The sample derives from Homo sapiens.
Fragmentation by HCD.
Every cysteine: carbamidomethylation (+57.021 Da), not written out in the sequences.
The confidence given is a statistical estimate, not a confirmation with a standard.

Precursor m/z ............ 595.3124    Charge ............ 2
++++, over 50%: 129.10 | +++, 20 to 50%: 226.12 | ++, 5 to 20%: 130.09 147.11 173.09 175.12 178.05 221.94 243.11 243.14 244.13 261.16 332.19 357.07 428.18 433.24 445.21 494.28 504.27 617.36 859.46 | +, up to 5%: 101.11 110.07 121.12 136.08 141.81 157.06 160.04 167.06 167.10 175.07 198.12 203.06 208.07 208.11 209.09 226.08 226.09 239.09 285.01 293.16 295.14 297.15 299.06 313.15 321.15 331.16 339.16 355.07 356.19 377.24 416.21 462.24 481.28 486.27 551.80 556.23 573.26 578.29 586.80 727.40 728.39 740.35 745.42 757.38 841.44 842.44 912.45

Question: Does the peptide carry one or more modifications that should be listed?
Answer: No modification to report.

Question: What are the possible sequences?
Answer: SDKNQLATANK
Confidence: 99%

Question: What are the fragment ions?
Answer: 147.11: y1; 261.16: y2; 332.19: y3; 433.24: y4; 504.27: y5; 617.36: y6; 745.42: y7; 859.46: y8; 494.28: y9 2+; 551.80: y10 2+; 203.06: b2; 331.16: b3; 445.21: b4; 573.26: b5; 757.38: b7; 129.10: y1-H2O; 130.09: y1-NH3; 243.14: y2-H2O; 244.13: y2-NH3; 416.21: y4-NH3; 486.27: y5-H2O; 727.40: y7-H2O; 728.39: y7-NH3; 841.44: y8-H2O; 842.44: y8-NH3; 313.15: b3-H2O; 428.18: b4-NH3; 556.23: b5-NH3; 740.35: b7-NH3; 175.07: a2; 586.80: p-NH3 2+; 173.09: internal-AT; 243.11: internal-NQ; 356.19: internal-NQL; 101.11: imm. K

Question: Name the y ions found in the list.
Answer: y1, y2, y3, y4, y5, y6, y7, y8, y9 and y10.